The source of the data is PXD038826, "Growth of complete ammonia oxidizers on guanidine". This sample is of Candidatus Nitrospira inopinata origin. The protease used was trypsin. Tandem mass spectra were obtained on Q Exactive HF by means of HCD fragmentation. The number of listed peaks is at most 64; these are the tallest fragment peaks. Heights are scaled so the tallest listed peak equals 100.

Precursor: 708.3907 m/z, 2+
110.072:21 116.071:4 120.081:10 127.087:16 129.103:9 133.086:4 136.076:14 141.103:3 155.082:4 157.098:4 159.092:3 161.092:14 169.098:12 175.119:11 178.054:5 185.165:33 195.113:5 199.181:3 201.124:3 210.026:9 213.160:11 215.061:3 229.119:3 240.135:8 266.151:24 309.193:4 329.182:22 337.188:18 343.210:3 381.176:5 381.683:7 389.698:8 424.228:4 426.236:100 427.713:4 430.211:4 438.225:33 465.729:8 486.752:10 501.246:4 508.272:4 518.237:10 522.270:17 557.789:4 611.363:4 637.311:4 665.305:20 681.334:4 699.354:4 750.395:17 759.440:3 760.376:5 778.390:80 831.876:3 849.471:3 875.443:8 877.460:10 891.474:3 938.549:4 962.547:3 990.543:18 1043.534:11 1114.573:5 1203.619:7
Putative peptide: VLPGPEHFLPPAAA 60%; else another sequence or form 40%
Neutral mass: 1414.767 Da
What each peak is:
110.072 21 immonium H
116.071 4 n/a
120.081 10 immonium F
127.087 16 n/a
129.103 9 n/a
133.086 4 n/a
136.076 14 n/a
141.103 3 n/a
155.082 4 n/a
157.098 4 n/a
159.092 3 n/a
161.092 14 y2+
169.098 12 n/a
175.119 11 n/a
178.054 5 n/a
185.165 33 a2+
195.113 5 n/a
199.181 3 n/a
201.124 3 n/a
210.026 9 n/a
213.160 11 b2+
215.061 3 n/a
229.119 3 n/a
240.135 8 internal PAA
266.151 24 internal PPA
309.193 4 n/a
329.182 22 y4+
337.188 18 internal PPAA
343.210 3 n/a
381.176 5 internal PGPE
381.683 7 n/a
389.698 8 n/a
424.228 4 n/a
426.236 100 y5+
427.713 4 n/a
430.211 4 n/a
438.225 33 n/a
465.729 8 n/a
486.752 10 n/a
501.246 4 n/a
508.272 4 n/a
518.237 10 internal PGPEH
522.270 17 n/a
557.789 4 n/a
611.363 4 n/a
637.311 4 n/a
665.305 20 internal PGPEHF
681.334 4 n/a
699.354 4 n/a
750.395 17 n/a
759.440 3 n/a
760.376 5 n/a
778.390 80 n/a
831.876 3 n/a
849.471 3 n/a
875.443 8 n/a
877.460 10 b8+
891.474 3 n/a
938.549 4 n/a
962.547 3 a9+
990.543 18 b9+
1043.534 11 n/a
1114.573 5 n/a
1203.619 7 y12+